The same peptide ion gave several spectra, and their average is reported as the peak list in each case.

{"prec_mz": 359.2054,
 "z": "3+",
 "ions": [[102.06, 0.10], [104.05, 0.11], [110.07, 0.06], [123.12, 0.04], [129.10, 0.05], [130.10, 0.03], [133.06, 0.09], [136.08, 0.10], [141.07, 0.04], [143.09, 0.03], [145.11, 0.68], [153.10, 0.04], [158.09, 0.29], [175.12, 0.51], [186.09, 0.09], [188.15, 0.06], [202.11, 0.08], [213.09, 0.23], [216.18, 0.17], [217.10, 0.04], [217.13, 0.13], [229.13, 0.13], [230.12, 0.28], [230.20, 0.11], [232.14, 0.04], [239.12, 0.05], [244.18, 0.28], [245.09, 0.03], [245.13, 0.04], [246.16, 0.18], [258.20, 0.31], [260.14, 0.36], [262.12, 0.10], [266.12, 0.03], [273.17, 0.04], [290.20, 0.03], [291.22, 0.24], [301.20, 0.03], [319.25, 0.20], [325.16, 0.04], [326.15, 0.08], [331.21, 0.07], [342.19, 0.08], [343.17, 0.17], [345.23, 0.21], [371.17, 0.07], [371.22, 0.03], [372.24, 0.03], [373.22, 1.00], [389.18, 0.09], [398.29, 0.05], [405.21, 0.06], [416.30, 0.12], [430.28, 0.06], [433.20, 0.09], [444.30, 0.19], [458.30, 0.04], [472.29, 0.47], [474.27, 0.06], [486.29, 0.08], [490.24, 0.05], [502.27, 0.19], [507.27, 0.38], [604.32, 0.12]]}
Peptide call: (+144.10)-VEVPFNAR
Est. probability: 0.99
Theoretical neutral mass: 1074.5944 Da
Matched intensity: 59%
Assignments: [(175.12, "y1"), (246.16, "y2"), (507.27, "y4"), (604.32, "y5"), (202.11, "y5^3"), (244.18, "b1"), (373.22, "b2"), (472.29, "b3"), (158.09, "y1-NH3"), (229.13, "y2-NH3"), (342.19, "y3-H2O"), (343.17, "y3-NH3"), (490.24, "y4-NH3"), (216.18, "a1"), (345.23, "a2"), (444.30, "a3"), (186.09, "internal NA"), (217.13, "internal PF-CO"), (245.13, "internal PF"), (262.12, "internal FN"), (102.06, "immonium E"), (145.11, "whole tag")]

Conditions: Material from Plasmodium falciparum was analysed. Fragmentation was carried out by HCD.